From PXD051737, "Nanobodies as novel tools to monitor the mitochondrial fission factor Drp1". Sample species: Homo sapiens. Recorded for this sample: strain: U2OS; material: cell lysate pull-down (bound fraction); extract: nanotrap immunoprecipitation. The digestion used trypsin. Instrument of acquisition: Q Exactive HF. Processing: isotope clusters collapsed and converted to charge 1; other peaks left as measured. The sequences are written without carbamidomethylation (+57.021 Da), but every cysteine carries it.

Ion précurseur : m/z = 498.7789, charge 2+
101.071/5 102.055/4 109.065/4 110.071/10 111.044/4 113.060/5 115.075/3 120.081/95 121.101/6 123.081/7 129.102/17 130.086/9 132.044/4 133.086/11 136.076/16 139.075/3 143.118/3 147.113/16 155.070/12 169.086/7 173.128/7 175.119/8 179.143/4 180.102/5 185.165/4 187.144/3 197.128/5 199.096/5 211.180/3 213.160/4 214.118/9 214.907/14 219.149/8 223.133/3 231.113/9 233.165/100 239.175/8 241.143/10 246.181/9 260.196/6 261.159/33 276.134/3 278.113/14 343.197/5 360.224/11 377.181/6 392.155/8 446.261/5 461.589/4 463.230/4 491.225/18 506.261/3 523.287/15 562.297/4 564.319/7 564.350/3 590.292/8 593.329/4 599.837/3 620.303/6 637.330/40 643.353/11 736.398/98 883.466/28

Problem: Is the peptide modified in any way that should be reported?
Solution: No modifications to list.

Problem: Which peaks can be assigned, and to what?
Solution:
m/z 147.113: y1 +K
m/z 246.181: y2 +V
m/z 523.287: y4 +YN
m/z 736.398: y6 +VN
m/z 883.466: y7 +F
m/z 261.159: b2 +LF
m/z 360.224: b3 +V
m/z 637.330: b5 +NY
m/z 129.102: y1-H2O
m/z 130.086: y1-NH3
m/z 343.197: y3-NH3
m/z 506.261: y4-NH3
m/z 620.303: b5-NH3
m/z 233.165: a2
m/z 214.118: internal-VN
m/z 278.113: internal-NY
m/z 377.181: internal-VNY
m/z 392.155: internal-NYN
m/z 491.225: internal-VNYN
m/z 120.081: immonium F
m/z 136.076: immonium Y

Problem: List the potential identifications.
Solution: LFVNYNVK - 99%

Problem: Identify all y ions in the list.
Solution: y1, y2, y4, y6 and y7.

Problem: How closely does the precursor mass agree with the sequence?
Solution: The theoretical value, m/z 498.7793, yields a relative error of -0.8 ppm.

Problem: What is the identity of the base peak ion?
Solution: At m/z 233.165 the ion is a2, which denotes the first 2 residues (LF), charge 1+, minus CO.

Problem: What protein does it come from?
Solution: Glycine--tRNA ligase (GARS1, P41250), residues 257 to 264.